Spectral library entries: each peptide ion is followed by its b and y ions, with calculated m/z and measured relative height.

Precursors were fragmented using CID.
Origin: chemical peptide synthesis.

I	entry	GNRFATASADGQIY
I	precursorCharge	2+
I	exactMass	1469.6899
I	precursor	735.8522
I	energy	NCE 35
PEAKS
295.165 : 8 "y2";
328.173 : 3 "b3";
403.201 : 1 "b8++";
423.224 : 1 "y3";
475.241 : 3 "b4";
480.245 : 3 "y4";
496.233 : 2 "b10++";
546.278 : 18 "b5";
588.773 : 22 "b12++";
595.272 : 4 "y5";
645.315 : 100 "b13++";
647.326 : 13 "b6";
650.320 : 2 "y12++";
666.309 : 7 "y6";
707.341 : 1 "y13++";
718.363 : 34 "b7";
753.341 : 11 "y7";
805.395 : 14 "b8";
824.378 : 7 "y8";
876.432 : 16 "b9";
925.426 : 12 "y9";
991.459 : 15 "b10";
996.463 : 3 "y10";
1048.481 : 4 "b11";
1143.532 : 2 "y11";
1176.539 : 29 "b12";
1289.623 : 1 "b13";
1299.633 : 1 "y12"

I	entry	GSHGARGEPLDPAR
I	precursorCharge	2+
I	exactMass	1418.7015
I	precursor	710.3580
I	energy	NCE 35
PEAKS
246.156 : 1 "y2";
282.120 : 1 "b3";
312.154 : 1 "b7++";
339.141 : 1 "b4";
343.209 : 51 "y3";
376.675 : 1 "b8++";
399.211 : 1 "y7++";
410.178 : 1 "b5";
425.202 : 1 "b9++";
458.236 : 1 "y4";
505.773 : 1 "y9++";
539.257 : 1 "b11++";
541.291 : 1 "y10++";
566.279 : 1 "b6";
569.802 : 1 "y11++";
571.320 : 1 "y5";
587.784 : 1 "b12++";
623.301 : 1 "b7";
623.302 : 1 "b13++";
638.331 : 2 "y12++";
668.373 : 7 "y6";
681.847 : 1 "y13++";
752.343 : 8 "b8";
797.415 : 1 "y7";
849.396 : 1 "b9";
854.437 : 2 "y8";
962.480 : 1 "b10";
1010.538 : 1 "y9";
1077.507 : 100 "b11";
1081.575 : 1 "y10";
1138.596 : 1 "y11";
1174.560 : 1 "b12";
1245.597 : 2 "b13"

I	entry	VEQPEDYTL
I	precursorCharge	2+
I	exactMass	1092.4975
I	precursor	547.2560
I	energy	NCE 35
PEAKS
229.118 : 10 "b2";
233.150 : 18 "y2";
357.177 : 62 "b3";
396.213 : 65 "y3";
454.230 : 3 "b4";
511.240 : 32 "y4";
583.272 : 37 "b5";
640.282 : 2 "y5";
698.299 : 82 "b6";
737.335 : 100 "y6";
861.362 : 32 "b7";
865.394 : 3 "y7";
962.410 : 45 "b8";
994.436 : 1 "y8"

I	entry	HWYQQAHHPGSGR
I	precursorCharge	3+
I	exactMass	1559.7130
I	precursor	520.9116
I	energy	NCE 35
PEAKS
175.119 : 4 "y1";
232.140 : 1 "y2";
237.127 : 3 "y5++";
244.108 : 1 "b3++";
305.656 : 9 "y6++";
308.137 : 2 "b4++";
319.172 : 1 "y3";
324.146 : 27 "b2";
372.167 : 2 "b5++";
374.186 : 5 "y7++";
376.194 : 5 "y4";
409.704 : 3 "y8++";
473.247 : 91 "y5";
476.215 : 16 "b7++";
487.209 : 4 "b3";
537.763 : 4 "y10++";
544.744 : 35 "b8++";
593.271 : 2 "b9++";
610.306 : 19 "y6";
615.267 : 3 "b4";
619.295 : 100 "y11++";
621.781 : 1 "b10++";
665.297 : 2 "b11++";
693.808 : 27 "b12++";
712.334 : 90 "y12++";
743.326 : 3 "b5";
747.365 : 6 "y7";
814.363 : 8 "b6";
818.402 : 1 "y8";
946.460 : 1 "y9";
951.422 : 20 "b7";
1074.519 : 1 "y10";
1088.481 : 1 "b8";
1237.582 : 1 "y11"

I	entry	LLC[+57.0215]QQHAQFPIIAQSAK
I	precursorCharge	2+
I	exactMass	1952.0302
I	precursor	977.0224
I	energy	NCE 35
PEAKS
305.182 : 6 "y3";
387.206 : 4 "b3";
414.253 : 3 "y8++";
433.241 : 9 "y4";
490.243 : 1 "b8++";
504.278 : 40 "y5";
515.265 : 3 "b4";
563.777 : 2 "b9++";
587.335 : 1 "y11++";
612.303 : 8 "b10++";
617.362 : 27 "y6";
643.323 : 7 "b5";
655.864 : 5 "y12++";
668.845 : 11 "b11++";
719.894 : 2 "y13++";
725.387 : 5 "b12++";
730.446 : 4 "y7";
760.906 : 2 "b13++";
780.382 : 31 "b6";
783.923 : 3 "y14++";
824.935 : 5 "b14++";
827.499 : 100 "y8";
851.419 : 44 "b7";
863.938 : 55 "y15++";
868.451 : 10 "b15++";
903.970 : 3 "b16++";
920.480 : 11 "y16++";
974.567 : 1 "y9";
979.478 : 7 "b8";
1102.625 : 36 "y10";
1126.546 : 78 "b9";
1173.663 : 67 "y11";
1223.599 : 5 "b10";
1310.722 : 57 "y12";
1336.683 : 27 "b11";
1438.780 : 6 "y13";
1449.767 : 34 "b12";
1520.804 : 15 "b13";
1566.839 : 2 "y14";
1648.863 : 10 "b14";
1726.869 : 1 "y15";
1735.895 : 2 "b15";
1806.932 : 1 "b16";
1839.953 : 1 "y16"